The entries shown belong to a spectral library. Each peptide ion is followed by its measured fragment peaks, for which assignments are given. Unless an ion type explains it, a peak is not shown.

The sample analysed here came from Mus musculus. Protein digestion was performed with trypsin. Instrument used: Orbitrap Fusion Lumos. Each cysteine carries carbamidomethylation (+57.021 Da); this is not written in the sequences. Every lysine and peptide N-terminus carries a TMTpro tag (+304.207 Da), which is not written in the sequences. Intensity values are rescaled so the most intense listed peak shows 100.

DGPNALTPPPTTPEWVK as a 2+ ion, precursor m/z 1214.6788
167.1192 6 internal PP-CO
195.1150 5 internal PP
227.1023 6 internal PE
305.2175 9 cleaved tag
413.1812 7 internal PEW
420.2430 53 b1
451.3219 69 y1
477.2657 17 b2
494.2632 13 internal PPPTT
550.3890 30 y2
660.3654 8 a4
679.8919 18 y9^2
688.3597 47 b4
728.4161 13 y10^2
731.4000 34 a5
736.4684 38 y3
759.3978 100 b5
844.4883 23 a6
855.4649 6 b6-NH3
865.5219 6 y4
872.4830 92 b6
945.5396 16 y5-NH3
955.5240 46 b7-H2O
956.5099 7 b7-NH3
962.5686 93 y5
973.5331 70 b7
1063.6162 9 y6
1070.5923 6 b8
1261.7108 42 y8
1358.7736 56 y9
1437.8000 7 y10-H2O
1455.8220 70 y10
Conf.: near certain

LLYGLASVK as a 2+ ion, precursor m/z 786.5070
136.0764 32 immonium Y
305.2157 63 cleaved tag
390.3051 38 a1
418.3003 100 b1
451.3217 84 y1
503.3927 11 a2
531.3854 59 b2
550.3929 16 y2
637.4214 35 y3
666.4575 10 a3
694.4532 26 b3
708.4526 27 y4
751.4727 52 b4
836.5666 13 a5
864.5486 28 b5
878.5598 22 y6
935.5952 34 b6
1004.6127 9 b7-H2O
1022.6282 22 b7
1041.6320 15 y7
1103.6865 11 b8-H2O
1154.7134 12 y8
Conf.: near certain

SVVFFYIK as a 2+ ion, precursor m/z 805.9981
120.0810 100 immonium F
136.0764 21 immonium Y
305.2147 41 cleaved tag
364.2506 9 a1
392.2484 50 b1
451.3228 57 y1
463.3223 14 a2
491.3203 54 b2
564.4151 13 y2
590.3842 54 b3
709.4651 11 y3-H2O
727.4775 14 y3
737.4568 60 b4
874.5300 13 y4
884.5175 36 b5
1021.6015 13 y5
1047.5938 24 b6
Conf.: near certain